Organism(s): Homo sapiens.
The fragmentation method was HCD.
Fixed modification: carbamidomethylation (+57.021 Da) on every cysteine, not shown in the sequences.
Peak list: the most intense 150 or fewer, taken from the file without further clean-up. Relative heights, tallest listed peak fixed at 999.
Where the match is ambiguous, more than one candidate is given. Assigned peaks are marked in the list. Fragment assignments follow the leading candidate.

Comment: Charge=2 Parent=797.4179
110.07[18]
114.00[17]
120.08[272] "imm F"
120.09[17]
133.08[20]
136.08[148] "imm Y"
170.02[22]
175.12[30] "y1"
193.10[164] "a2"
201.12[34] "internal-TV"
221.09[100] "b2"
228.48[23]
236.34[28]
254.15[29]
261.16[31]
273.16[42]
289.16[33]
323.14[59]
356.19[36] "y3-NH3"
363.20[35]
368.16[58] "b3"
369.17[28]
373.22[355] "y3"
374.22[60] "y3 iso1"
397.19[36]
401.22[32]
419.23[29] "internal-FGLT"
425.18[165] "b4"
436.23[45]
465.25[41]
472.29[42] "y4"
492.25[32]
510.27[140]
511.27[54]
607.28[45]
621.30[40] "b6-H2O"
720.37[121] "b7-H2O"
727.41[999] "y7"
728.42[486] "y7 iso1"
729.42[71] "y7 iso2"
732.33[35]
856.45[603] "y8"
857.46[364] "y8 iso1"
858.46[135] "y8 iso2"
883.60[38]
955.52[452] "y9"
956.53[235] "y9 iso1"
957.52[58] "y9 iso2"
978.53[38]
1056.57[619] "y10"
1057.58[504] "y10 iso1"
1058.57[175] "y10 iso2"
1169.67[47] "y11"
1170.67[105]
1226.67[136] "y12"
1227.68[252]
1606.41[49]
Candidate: GYFGLTVEPSAVPTR
Certainty: 0.99
Elemental formula: C73H112N18O22; Monoisotopic mass: 1592.8199 Da; Explained intensity: 83%; Bond coverage: 10 of 14; Protein: Heat shock transcription factor, Y-linked (HSFY1, Q96LI6); Residues: 334-348